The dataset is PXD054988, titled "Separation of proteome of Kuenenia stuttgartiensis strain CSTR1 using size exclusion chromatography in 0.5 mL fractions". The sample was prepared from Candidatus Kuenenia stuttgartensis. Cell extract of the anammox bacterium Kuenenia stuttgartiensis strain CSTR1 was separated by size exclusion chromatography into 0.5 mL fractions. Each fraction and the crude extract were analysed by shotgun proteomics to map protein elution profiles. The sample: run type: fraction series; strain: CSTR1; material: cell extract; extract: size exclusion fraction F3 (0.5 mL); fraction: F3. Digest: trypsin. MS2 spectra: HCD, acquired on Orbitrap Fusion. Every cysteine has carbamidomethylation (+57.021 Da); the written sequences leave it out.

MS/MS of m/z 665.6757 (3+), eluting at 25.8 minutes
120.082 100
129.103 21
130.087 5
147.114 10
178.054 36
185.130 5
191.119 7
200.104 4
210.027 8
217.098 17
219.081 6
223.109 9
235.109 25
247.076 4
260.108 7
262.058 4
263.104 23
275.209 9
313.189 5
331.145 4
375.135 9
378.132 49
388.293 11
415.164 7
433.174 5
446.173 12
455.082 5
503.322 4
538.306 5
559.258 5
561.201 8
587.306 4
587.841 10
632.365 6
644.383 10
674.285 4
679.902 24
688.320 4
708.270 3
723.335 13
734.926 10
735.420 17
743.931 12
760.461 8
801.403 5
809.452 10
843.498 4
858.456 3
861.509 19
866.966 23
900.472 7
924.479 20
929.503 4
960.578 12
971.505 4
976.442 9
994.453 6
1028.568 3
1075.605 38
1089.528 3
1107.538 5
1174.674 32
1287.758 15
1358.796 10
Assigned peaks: immonium F 120.082; b3 378.132; y9 1075.605; y10 1174.674; a2 235.109; y12++ 679.902; b2 263.104; y15++ 866.966; y1-H2O 129.103; y16++ 924.479; y7 861.509; y13-NH3++ 735.420; y11 1287.758; y13++ 743.931; internal DMQA 446.173; y8 960.578; y3 388.293; y12 1358.796; y11++ 644.383; y13-H2O++ 734.926; y14++ 809.452; y10++ 587.841; y1 147.114; internal DMQ 375.135; y2 275.209; y6 760.461; internal MQ 260.108; y5 632.365; internal DM-CO 219.081; y1-NH3 130.087; internal AL 185.130; internal QAL 313.189; y9++ 538.306; internal QA 200.104; internal MQA 331.145; y4 503.322; internal DM 247.076; y7-H2O 843.498; y15-NH3++ 858.456; b6 708.270
Assignment: FDDMQALVDVTKEDIKK, 0.99
Modified residues: none
Elemental formula: C87H143N21O30S
Calculated monoisotopic mass: 1994.0030 Da
Mass error: +1.1 ppm
Intensity explained: 77%
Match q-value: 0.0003
Species: Kuenenia stuttgartiensis
Measured neutral mass: 1994.005 Da
Order not shown by the fragments: none